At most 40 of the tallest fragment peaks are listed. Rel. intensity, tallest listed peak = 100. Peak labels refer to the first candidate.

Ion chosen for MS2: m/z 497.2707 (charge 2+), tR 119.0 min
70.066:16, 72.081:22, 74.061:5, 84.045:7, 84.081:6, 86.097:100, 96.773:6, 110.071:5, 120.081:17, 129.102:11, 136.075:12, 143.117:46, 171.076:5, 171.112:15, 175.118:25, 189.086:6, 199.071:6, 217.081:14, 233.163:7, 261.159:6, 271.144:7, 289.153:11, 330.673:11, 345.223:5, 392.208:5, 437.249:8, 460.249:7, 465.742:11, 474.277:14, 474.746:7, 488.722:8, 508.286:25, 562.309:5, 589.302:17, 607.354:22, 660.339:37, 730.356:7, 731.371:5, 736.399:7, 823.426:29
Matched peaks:
- imm V, 72.081
- imm E-H2O, 84.045
- imm L/I, 86.097
- imm Y, 136.075
- a2, 143.117
- b2, 171.112
- y1, 175.118
- internal SE-CO, 189.086
- internal SE-H2O, 199.071
- internal SE, 217.081
- y3, 437.249
- y8-NH3++, 460.249
- y4, 508.286
- y5, 607.354
- y6, 736.399
- y7, 823.426
Peptide matches:
  GLSEVAYVR, probability 0.99
Modifications: none; Formula: C44H72N12O14; Matched intensity: 60%; Cleavages seen: 6 of 8; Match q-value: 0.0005

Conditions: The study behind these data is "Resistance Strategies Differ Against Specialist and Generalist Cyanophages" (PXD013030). The study examines how naturally resistant marine Synechococcus cyanobacteria resist infection by specialist and generalist cyanophages, and whether resistance acts outside the cell (blocking entry) or inside it (arrest during infection). Proteomics was run on cyanobacterial cultures infected with cyanophages, plus an uninfected culture. Recorded for this sample: organism: Synechococcus; treatment: cyanophage infection. Proteins were proteolysed with trypsin. Instrument: Q Exactive; fragmentation: HCD.